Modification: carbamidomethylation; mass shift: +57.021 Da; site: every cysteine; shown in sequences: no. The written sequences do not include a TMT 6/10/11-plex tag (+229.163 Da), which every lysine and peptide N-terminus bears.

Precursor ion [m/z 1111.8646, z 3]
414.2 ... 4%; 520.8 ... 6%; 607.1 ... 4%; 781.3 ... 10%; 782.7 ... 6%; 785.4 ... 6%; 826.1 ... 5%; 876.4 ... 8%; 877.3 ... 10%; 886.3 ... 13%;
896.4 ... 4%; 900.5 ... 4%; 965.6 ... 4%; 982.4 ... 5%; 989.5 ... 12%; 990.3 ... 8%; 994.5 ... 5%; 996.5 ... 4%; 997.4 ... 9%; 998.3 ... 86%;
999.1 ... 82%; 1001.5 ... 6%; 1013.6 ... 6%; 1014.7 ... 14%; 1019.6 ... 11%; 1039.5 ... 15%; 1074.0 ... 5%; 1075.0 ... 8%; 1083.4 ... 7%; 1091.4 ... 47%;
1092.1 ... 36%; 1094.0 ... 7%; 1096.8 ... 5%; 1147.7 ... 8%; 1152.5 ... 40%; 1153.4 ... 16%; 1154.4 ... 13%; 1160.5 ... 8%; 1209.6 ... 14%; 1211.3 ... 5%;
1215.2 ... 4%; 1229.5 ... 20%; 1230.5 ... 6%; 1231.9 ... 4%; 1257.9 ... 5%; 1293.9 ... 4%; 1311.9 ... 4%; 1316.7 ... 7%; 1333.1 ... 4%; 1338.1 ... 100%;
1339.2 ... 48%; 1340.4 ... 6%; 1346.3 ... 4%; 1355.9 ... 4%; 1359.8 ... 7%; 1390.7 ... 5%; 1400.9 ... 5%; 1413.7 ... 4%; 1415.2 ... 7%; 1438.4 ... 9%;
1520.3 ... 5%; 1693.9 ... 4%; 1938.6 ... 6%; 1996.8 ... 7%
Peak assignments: 607.1 -> y3 +ACK, 781.3 -> y5 +SS, 896.4 -> y6 +D, 997.4 -> y7 +T, 998.3 -> y17^2, 1091.4 -> y18^2 +W, 1229.5 -> y20^2 +YL, 1039.5 -> b7, 1152.5 -> b8 +L, 1019.6 -> b16^2, 989.5 -> y17-H2O^2, 1390.7 -> b24-H2O^2, 876.4 -> b6 or b13^2, 1160.5 -> b19-H2O^2 or b19-NH3^2, 1153.4 -> b8 iso1
Putative IDs:
* VCNSSVYLWPNSDANTGELTDSSACK (0.90)
Modifications: only the fixed ones
Calculated mass: 3332.5695 Da
Explained intensity: 35%
Backbone bonds with an ion: 9 of 25
Organism: Mus musculus
Observed mass: 3332.572 Da
Order not shown by the fragments: V1-V6, P10-T16, G17-L19, A24-K26

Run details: The study covers Homo sapiens and Mus musculus. The study asks how loss or mutation of the proteasome shuttle UBQLN2, linked to familial ALS/FTD, changes the proteome of mouse neural tissue. This dataset is one TMT10-plex of hippocampus from Ubqln2 knockout and wild-type littermate male mice. It was split into 12 high-pH reversed-phase fractions, each analysed by SPS-MS3. Enzyme: trypsin. Fragmented using CID. Fragment masses are of low resolution, good to about 0.5 m/z.